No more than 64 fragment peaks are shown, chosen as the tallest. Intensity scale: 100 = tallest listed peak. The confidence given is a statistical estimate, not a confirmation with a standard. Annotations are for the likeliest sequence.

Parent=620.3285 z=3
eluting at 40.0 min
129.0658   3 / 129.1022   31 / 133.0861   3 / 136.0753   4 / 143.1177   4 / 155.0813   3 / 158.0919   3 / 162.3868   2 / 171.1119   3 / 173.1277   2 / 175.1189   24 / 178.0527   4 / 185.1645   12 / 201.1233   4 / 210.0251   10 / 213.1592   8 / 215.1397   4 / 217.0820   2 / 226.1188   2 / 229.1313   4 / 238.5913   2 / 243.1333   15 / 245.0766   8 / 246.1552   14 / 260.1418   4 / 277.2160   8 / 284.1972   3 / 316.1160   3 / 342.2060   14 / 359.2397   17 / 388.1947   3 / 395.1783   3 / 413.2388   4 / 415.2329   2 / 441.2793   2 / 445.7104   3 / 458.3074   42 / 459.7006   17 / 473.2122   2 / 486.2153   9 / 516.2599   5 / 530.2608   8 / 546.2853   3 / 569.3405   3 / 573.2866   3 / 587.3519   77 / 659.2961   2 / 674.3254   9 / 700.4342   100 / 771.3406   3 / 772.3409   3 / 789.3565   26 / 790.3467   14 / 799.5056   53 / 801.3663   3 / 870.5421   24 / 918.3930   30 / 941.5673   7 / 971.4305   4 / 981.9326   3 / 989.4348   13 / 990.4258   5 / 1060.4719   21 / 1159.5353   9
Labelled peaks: [(175.1189, "y1 +R"), (246.1552, "y2 +A"), (359.2397, "y3 +L"), (458.3074, "y4 +V"), (587.3519, "y5 +E"), (700.4342, "y6 +I"), (799.5056, "y7 +V"), (870.5421, "y8 +A"), (941.5673, "y9 +A"), (129.0658, "b2 +GA"), (388.1947, "b4 +MK"), (516.2599, "b6 +GA"), (573.2866, "b7 +G"), (674.3254, "b8 +T"), (789.3565, "b9 +D"), (395.1783, "b9++"), (918.3930, "b10 +E"), (459.7006, "b10++"), (989.4348, "b11 +A"), (1060.4719, "b12 +A"), (1159.5353, "b13 +V"), (158.0919, "y1-NH3"), (229.1313, "y2-NH3"), (441.2793, "y4-NH3"), (569.3405, "y5-H2O"), (342.2060, "y6-NH3++"), (771.3406, "b9-H2O"), (772.3409, "b9-NH3"), (971.4305, "b11-H2O"), (486.2153, "b11-H2O++"), (143.1177, "internal AV-CO"), (171.1119, "internal AV"), (185.1645, "internal VI-CO"), (213.1592, "internal VI"), (215.1397, "internal IE-CO"), (217.0820, "internal TD"), (243.1333, "internal IE"), (245.0766, "internal DE"), (260.1418, "internal MK"), (284.1972, "internal AVI"), (316.1160, "internal DEA"), (413.2388, "internal AVIE")]
First choice: GAMKGAGTDEAAVIEVLAR (99%)
Modifications: none
Theoretical neutral mass: 1857.9618 Da
Share of listed intensity explained: 84%
Backbone bonds with an ion: 15 of 18
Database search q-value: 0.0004
Source protein: Annexin (anxa4, A0A1S3L6C5)
Measured neutral mass: 1857.964 Da
Order not fixed by the main ion series: G1-A2, M3-K4, G5-A6

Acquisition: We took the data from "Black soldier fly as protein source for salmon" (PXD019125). The sample analysed here came from Salmo salar. The digestion used trypsin. MS instrument: Q Exactive | fragmentation: HCD.